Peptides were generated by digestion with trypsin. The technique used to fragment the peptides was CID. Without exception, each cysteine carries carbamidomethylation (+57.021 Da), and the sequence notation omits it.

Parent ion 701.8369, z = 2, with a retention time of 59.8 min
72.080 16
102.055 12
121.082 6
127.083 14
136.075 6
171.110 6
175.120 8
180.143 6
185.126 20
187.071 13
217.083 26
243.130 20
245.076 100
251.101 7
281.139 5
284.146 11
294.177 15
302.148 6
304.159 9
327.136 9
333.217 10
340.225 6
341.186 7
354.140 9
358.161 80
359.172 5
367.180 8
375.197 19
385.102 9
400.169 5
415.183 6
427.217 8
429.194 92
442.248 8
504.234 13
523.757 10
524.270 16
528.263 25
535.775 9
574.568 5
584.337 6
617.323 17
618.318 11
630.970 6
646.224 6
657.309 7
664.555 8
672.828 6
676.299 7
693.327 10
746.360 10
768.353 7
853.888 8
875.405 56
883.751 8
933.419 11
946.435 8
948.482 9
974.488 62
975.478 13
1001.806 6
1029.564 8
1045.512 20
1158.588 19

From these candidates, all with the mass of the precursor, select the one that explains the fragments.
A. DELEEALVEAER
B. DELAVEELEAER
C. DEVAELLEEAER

It is B, DELAVEELEAER.

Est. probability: 0.99
Fragment assignments: 72.080 (imm. V), 102.055 (imm. E), 175.120 (y1), 185.126 (int. LA), 217.083 (a2), 245.076 (b2), 304.159 (y2), 358.161 (b3), 375.197 (y3), 429.194 (b4), 504.234 (y4), 528.263 (b5), 617.323 (y5), 657.309 (b6), 693.327 (parent-17^2+), 746.360 (y6), 768.353 (b7-18), 875.405 (y7), 974.488 (y8), 1045.512 (y9), 1158.588 (y10)